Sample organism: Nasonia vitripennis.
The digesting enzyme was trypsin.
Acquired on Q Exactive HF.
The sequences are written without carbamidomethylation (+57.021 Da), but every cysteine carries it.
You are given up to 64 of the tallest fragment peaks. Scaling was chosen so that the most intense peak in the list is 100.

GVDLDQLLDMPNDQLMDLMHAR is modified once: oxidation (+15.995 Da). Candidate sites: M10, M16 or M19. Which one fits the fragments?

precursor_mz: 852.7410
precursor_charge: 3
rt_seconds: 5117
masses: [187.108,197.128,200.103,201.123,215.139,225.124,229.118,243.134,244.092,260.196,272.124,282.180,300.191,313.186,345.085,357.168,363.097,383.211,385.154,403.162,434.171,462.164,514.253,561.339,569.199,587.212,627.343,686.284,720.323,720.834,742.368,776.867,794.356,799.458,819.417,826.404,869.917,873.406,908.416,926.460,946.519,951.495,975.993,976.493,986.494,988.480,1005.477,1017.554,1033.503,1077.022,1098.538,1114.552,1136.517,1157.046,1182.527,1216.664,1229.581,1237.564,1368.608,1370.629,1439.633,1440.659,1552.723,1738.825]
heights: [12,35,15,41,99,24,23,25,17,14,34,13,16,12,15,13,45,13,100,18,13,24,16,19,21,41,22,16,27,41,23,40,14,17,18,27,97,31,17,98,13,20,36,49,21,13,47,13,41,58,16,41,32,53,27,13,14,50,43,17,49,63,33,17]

It sits on M10: GVDLDQLLDM(+15.99)PNDQLMDLMHAR. M10 fits y12²⁺ at 720.834, y9 at 1114.552 and y12 at 1440.659; the alternative, M16, fails to. The ion evidence from y12²⁺ at 720.834, y9 at 1114.552 and y12 at 1440.659 matches a modified M10 and not a modification on M19.

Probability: 90%
What each peak is:
- b3, 272.124
- y3, 383.211
- y4, 514.253
- y5, 627.343
- y12²⁺, 720.834
- y6, 742.368
- y13²⁺, 794.356
- y7, 873.406
- y15²⁺, 908.416
- b9-H2O, 951.495
- y8, 986.494
- y9, 1114.552
- b21-H2O²⁺, 1182.527
- y10, 1229.581
- y12, 1440.659
- b14-H2O, 1552.723
Likely interfering peptide: ELCSDVISVLAMTMGENRECLK [z=3] - b2 243.134, y2 260.196, b3 403.162, y6 819.417, y8 1005.477, y9 1136.517, y10 1237.564, y11 1368.608, y15 1738.825